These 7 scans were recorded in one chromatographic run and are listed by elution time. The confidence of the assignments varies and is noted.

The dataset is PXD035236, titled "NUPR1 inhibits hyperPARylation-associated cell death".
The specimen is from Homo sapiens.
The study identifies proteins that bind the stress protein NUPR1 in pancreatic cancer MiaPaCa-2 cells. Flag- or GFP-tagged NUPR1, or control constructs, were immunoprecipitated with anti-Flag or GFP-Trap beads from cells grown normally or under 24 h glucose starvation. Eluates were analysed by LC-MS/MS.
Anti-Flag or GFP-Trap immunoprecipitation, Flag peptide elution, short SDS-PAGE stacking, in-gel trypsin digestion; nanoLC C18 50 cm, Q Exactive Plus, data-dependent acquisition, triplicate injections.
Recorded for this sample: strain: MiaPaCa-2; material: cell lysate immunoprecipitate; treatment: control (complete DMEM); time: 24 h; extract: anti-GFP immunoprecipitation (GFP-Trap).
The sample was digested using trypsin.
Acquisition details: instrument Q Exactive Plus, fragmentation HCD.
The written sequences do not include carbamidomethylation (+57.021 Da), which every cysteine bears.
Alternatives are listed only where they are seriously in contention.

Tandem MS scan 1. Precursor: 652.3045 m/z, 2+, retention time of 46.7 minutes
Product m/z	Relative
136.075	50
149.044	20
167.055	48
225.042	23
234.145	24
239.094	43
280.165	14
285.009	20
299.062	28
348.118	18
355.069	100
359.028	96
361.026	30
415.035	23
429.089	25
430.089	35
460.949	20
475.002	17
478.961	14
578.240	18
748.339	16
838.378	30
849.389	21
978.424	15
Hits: {"EPVETAVDNN(+0.98)SK": "60%", "EPVETAVDN(+0.98)NSK": "30%"}
Measured neutral mass: 1302.594 Da
Ion assignments (top candidate): y2 234.145, y5 578.240, y7 748.339, y8 849.389, y9 978.424

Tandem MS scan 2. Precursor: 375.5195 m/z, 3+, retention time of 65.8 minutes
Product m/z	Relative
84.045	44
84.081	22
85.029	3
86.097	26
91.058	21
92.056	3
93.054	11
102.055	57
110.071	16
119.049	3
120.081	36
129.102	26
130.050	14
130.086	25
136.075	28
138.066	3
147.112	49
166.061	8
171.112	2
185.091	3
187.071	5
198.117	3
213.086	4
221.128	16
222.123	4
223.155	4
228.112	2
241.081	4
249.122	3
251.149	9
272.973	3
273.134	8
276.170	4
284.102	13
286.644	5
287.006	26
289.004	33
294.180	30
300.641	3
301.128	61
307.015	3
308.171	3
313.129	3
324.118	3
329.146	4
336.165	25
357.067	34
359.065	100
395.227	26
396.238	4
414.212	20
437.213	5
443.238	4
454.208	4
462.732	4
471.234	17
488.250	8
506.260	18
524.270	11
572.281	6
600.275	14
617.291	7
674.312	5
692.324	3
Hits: {"YHLGEETFK picked at isotope +1": "99%"}
Bond coverage: 7 of 8
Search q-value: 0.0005
Measured neutral mass: 1123.537 Da (M+1 peak)
Ion assignments: Imm-E-18 84.045, Imm-K-17 84.081, Imm-L/I 86.097, Imm-E 102.055, Imm-H 110.071, Imm-F 120.081, y1-18 129.102, y1-17 130.086, Imm-Y 136.075, y1 147.112, int LG 171.112, int GE 187.071, y3^2 198.117, int TF-28 221.128, int HL-28 223.155, int TF 249.122, int HL 251.149, a2 273.134, y2-18 276.170, y2 294.180, b5^2 300.641, b2 301.128, int HLG 308.171, y3 395.227, b3 414.212, int HLGE 437.213, a4 443.238, b4 471.234, y4-18 506.260, y4 524.270, a5 572.281, b5 600.275, y6-18 692.324

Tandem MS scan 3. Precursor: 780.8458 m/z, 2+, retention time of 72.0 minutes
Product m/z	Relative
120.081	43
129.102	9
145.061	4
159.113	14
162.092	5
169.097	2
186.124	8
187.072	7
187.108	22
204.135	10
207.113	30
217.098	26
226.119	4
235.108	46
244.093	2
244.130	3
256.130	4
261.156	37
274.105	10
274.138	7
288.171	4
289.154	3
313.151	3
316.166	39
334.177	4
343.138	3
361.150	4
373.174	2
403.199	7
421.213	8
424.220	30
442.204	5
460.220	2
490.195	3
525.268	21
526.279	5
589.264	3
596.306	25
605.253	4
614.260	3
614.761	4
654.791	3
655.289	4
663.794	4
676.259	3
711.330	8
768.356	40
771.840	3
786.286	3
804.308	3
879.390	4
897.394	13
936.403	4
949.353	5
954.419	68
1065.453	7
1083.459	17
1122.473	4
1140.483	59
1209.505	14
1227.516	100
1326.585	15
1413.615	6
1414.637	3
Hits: unknown
Measured neutral mass: 1559.677 Da

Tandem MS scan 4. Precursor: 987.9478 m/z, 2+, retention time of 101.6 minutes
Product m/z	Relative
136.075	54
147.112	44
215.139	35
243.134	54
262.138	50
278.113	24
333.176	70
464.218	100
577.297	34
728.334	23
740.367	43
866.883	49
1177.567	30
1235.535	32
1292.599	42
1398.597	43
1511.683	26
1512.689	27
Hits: {"LEYNYN(+0.98)SHNVYIMADK": "98%"}
Bond coverage: 10 of 15
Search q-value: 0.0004
Measured neutral mass: 1973.881 Da
Ion assignments: Imm-Y 136.075, y1 147.112, a2 215.139, b2 243.134, y2 262.138, int YN 278.113, y3 333.176, y4 464.218, y5 577.297, y12^2 728.334, y6 740.367, y14^2 866.883, y10 1177.567, b10 1235.535, y11 1292.599, b11 1398.597, b12 1511.683, b12+i 1512.689

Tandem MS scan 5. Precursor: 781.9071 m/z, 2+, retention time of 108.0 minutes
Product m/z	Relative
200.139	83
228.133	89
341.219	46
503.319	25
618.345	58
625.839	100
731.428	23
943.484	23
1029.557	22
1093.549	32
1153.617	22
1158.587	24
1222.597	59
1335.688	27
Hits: {"NLIESM(+15.99)QIN(+0.98)GSVLK": "90%"}
Bond coverage: 6 of 13
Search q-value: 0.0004
Measured neutral mass: 1561.800 Da
Ion assignments: a2 200.139, b2 228.133, b3 341.219, y5 503.319, y6 618.345, y7 731.428, y10-64 1029.557, y10 1093.549, y11 1222.597, y12 1335.688

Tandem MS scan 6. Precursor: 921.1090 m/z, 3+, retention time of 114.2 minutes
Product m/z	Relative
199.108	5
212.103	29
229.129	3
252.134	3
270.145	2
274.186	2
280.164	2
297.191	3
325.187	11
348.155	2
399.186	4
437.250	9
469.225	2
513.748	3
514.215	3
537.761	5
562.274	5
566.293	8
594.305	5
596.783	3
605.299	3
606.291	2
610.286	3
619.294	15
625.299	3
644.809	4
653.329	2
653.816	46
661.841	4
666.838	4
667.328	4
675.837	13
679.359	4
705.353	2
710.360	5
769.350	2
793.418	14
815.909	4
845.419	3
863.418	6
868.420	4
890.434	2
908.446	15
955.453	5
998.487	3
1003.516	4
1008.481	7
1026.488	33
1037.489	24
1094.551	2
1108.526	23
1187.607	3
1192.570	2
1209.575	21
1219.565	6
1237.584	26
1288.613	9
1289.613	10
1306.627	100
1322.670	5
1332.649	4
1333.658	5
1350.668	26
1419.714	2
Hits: not identified
Measured neutral mass: 2760.305 Da

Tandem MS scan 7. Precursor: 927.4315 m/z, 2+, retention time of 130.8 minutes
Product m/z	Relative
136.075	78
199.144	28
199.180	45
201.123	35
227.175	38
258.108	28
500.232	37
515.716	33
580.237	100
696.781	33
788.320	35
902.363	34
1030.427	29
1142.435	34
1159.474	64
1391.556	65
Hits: {"QEIECQNQEYSLLLS": "90%"}
Bond coverage: 6 of 14
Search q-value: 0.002
Measured neutral mass: 1852.848 Da
Ion assignments: Imm-Y 136.075, int LL-28 199.180, y2-18 201.123, int LL 227.175, b2 258.108, b4 500.232, b6 788.320, b7 902.363, b8 1030.427, b9-17 1142.435, b9 1159.474, b11-18 1391.556